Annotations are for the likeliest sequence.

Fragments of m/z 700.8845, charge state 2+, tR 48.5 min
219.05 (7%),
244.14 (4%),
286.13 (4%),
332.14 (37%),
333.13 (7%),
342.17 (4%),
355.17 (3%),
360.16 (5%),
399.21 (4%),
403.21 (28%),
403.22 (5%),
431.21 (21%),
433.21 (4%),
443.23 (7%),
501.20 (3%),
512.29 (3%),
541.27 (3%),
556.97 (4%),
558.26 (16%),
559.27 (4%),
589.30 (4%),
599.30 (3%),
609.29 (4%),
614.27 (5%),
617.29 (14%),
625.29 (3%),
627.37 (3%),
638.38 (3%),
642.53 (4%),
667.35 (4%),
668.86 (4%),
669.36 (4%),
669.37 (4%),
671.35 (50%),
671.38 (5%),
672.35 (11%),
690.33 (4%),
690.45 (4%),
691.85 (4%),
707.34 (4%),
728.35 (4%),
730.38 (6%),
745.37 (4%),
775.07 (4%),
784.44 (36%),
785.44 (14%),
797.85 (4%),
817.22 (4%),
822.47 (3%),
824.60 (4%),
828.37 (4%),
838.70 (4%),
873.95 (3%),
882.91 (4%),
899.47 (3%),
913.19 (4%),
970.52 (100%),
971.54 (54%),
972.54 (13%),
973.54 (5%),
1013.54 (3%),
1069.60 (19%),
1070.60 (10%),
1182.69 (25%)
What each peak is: y(2) 244.14; y(4) 443.23; y(5) 558.26; y(6) 671.35; y(7) 784.44; y(8) 970.52; y(9) 1069.60; y(10) 1182.69; b(2) 219.05; b(3) 332.14; b(4) 431.21; b(5) 617.29; b(6) 730.38; y(3)-NH3 355.17; y(5)-NH3 541.27; b(5)-H2O 599.30; a(4) 403.21; a(5) 589.30; precursor-H2O++ 691.85; y(5) M+1 559.27; y(7) M+1 785.44; y(8) M+1 971.54; y(9) M+1 1070.60
Proposed sequence: AM[Oxidation]LVWLLDAQPK (0.99)
PTMs: oxidation on M2 | Matched intensity: 72% | Cleavages seen: 8 of 11 | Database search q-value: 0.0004 | Neutral mass: 1399.754 Da

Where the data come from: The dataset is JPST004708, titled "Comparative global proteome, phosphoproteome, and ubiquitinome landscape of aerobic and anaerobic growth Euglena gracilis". Organism: Euglena gracilis. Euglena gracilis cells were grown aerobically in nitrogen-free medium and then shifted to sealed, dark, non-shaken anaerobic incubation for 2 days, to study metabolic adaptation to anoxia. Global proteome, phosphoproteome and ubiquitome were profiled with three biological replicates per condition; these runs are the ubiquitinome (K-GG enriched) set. The sample: strain: NIES-48; material: cells; treatment: aerobic; medium: nitrogen-free modified Cramer-Myers medium pH 3.5; extract: K-epsilon-GG ubiquitin remnant peptide enrichment; method: timsTOF HT, 60 min gradient, DDA. Protease: trypsin. MS2 resolution: low (0.5 m/z tolerance).